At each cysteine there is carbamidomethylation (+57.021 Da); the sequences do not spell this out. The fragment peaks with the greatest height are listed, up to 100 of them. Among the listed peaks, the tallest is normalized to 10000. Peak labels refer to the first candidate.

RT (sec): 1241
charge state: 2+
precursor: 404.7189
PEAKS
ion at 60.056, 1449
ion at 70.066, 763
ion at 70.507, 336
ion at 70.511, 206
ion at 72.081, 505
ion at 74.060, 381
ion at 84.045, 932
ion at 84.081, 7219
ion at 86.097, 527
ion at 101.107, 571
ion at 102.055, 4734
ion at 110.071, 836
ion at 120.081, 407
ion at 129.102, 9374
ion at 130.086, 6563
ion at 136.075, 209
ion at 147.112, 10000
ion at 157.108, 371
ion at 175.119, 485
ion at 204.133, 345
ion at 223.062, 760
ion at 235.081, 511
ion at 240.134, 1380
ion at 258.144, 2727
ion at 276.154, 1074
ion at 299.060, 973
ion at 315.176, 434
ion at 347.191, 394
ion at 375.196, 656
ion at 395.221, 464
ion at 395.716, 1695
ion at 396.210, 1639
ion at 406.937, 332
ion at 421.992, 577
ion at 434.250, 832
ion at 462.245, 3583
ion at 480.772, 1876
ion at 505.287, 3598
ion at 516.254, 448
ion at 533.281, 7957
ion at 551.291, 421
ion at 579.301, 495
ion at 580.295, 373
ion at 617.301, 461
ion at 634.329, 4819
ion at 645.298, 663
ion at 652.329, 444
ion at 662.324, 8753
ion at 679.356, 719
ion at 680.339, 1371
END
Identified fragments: 147.112 -> y1 | 129.102 -> y1-H2O | 662.324 -> b6 | 533.281 -> b5 | 84.081 -> imm. K-NH3 | 130.086 -> y1-NH3 | 634.329 -> a6 | 102.055 -> imm. E | 505.287 -> a5 | 462.245 -> b4 | 258.144 -> y2-H2O | 395.716 -> prec-H2O 2+ | 276.154 -> y2 | 84.045 -> imm. E-H2O | 434.250 -> a4 | 645.298 -> b6-NH3 | 101.107 -> imm. K | 516.254 -> b5-NH3 | 652.329 -> y6 | 315.176 -> b3 | 120.081 -> imm. F | 347.191 -> y3
Candidates, best first:
* RASFAEK (99%)
Mods: none | Elemental formula: C35H57N11O11 | Precursor error: -0.8 ppm | Explained intensity: 80% | Backbone bonds with an ion: 5 of 6 | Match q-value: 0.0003 | Source protein: Plectin (PLEC, Q15149) | Organism: Homo sapiens | Neutral mass: 807.423 Da | Stretches of unproven order: A2-S3

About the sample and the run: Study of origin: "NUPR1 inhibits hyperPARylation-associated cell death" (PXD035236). Sampled organism(s): Homo sapiens. Sample conditions: strain: MiaPaCa-2; material: cell lysate immunoprecipitate; genotype: Flag-NUPR1 overexpression; treatment: control (complete DMEM); time: 24 h; extract: anti-Flag immunoprecipitation. The enzyme used for digestion was trypsin. How were the spectra acquired? On Q Exactive Plus, using HCD.